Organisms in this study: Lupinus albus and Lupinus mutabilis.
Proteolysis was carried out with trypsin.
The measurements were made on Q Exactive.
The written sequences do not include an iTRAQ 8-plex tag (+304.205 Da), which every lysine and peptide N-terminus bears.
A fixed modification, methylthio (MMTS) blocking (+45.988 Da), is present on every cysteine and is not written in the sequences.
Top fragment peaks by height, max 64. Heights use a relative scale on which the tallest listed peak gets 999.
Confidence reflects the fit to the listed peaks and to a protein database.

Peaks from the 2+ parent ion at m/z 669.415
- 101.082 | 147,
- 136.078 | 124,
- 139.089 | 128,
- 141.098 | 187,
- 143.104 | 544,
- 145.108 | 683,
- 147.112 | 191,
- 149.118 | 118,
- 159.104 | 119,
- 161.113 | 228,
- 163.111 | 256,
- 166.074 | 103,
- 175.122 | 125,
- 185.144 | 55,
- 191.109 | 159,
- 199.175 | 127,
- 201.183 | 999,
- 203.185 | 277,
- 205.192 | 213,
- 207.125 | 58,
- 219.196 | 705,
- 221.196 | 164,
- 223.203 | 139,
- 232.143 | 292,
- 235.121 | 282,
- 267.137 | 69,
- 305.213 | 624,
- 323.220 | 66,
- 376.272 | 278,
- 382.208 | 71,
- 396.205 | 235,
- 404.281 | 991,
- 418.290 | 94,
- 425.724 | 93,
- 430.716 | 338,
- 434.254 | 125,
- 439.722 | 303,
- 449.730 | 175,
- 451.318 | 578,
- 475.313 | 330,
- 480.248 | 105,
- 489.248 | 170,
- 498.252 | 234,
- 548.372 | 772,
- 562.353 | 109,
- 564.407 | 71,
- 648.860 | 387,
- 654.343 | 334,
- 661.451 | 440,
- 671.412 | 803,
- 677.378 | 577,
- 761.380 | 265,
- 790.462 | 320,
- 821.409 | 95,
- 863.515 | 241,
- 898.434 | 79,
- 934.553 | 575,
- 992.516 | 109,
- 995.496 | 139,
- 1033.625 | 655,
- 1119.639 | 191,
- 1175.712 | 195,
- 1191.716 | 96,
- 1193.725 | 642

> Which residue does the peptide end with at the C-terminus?
Lysine [K].

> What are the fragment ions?
451.318  y1
548.372  y2
661.451  y3
863.515  y5
934.553  y6
404.281  b1
562.353  b3
677.378  b4
790.462  b5
305.213  cleaved tag

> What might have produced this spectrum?
1. VASDLPK (0.99)

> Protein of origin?
Putative translation elongation factor EFG/EF2, archaeal, tr-type G domain, EF-G domain III/V (Lalb_Chr25g0284901, A0A6A4N857, Lupinus albus), residues 531 to 537 (not unique: other genes encoding it, 6).

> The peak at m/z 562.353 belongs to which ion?
m/z 562.353 represents b3, namely the first 3 residues (VAS), charge 1+.

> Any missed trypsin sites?
No missed cleavages.

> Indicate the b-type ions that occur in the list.
b1, b3, b4 and b5.